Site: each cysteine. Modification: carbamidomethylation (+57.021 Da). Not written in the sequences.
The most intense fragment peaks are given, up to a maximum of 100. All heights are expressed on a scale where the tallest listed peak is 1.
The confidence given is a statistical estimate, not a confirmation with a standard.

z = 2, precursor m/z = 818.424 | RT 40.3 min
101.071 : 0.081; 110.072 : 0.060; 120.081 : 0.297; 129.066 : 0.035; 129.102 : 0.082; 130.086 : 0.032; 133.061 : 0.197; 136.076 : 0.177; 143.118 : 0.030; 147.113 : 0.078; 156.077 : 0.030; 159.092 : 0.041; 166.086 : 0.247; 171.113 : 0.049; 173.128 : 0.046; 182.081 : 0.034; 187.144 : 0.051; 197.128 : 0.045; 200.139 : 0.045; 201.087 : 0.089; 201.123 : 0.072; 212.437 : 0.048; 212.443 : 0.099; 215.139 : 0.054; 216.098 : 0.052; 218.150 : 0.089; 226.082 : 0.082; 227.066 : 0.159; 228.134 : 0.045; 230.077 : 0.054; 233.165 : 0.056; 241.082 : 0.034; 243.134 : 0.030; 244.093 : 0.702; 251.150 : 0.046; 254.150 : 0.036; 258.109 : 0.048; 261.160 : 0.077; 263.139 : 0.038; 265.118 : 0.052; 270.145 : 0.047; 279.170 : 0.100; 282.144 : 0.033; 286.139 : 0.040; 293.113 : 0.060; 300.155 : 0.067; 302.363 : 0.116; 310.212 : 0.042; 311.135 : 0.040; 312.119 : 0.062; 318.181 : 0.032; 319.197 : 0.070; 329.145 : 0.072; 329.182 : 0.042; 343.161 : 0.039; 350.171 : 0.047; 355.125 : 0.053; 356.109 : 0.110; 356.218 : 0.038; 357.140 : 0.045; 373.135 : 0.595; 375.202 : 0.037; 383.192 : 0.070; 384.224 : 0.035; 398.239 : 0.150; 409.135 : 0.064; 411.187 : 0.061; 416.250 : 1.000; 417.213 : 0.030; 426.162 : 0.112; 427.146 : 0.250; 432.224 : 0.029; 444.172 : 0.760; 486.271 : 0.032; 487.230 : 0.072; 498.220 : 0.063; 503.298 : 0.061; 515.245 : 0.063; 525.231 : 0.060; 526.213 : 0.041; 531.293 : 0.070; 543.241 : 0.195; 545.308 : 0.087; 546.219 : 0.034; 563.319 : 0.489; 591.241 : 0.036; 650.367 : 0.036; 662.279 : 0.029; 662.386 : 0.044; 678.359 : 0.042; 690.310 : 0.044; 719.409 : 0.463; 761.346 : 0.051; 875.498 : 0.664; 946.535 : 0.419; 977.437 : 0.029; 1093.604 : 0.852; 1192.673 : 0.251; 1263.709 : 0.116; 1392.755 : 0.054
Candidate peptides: {"DQQ(deam)AVFAGVGVFPTAK": "99%"}
PTMs: deamidation on Q3 | Chemical formula: C75H114N18O23 | Monoisotopic mass: 1634.8304 Da | Intensity explained: 76% | Observed mass: 1634.833 Da
Annotation: 147.113 = y1, 218.150 = y2, 319.197 = y3, 416.250 = y4, 563.319 = y5, 662.386 = y6, 719.409 = y7, 875.498 = y9, 946.535 = y10, 1093.604 = y11, 1192.673 = y12, 1263.709 = y13, 1392.755 = y14, 244.093 = b2, 373.135 = b3, 444.172 = b4, 543.241 = b5, 690.310 = b6, 761.346 = b7, 129.102 = y1-H2O, 130.086 = y1-NH3, 200.139 = y2-H2O, 201.123 = y2-NH3, 398.239 = y4-H2O, 545.308 = y5-H2O, 226.082 = b2-H2O, 227.066 = b2-NH3, 355.125 = b3-H2O, 356.109 = b3-NH3, 426.162 = b4-H2O, 427.146 = b4-NH3, 525.231 = b5-H2O, 526.213 = b5-NH3, 216.098 = a2, 515.245 = a5, 129.066 = int(AG), 143.118 = int(AV-CO), 171.113 = int(AV), 201.087 = int(Q(deam)A), 228.134 = int(AGV), 258.109 = int(QQ(deam)), 270.145 = int(PTA), 300.155 = int(Q(deam)AV), 318.181 = int(AVF), 329.145 = int(QQ(deam)A), 375.202 = int(VFAG), 417.213 = int(FPTA), 101.071 = immonium Q, 120.081 = immonium F

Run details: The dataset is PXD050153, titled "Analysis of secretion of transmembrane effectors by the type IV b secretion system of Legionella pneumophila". The sample was obtained from Legionella pneumophila. For digestion, trypsin was used. The mass spectrometer used was Q Exactive, with HCD as the fragmentation method.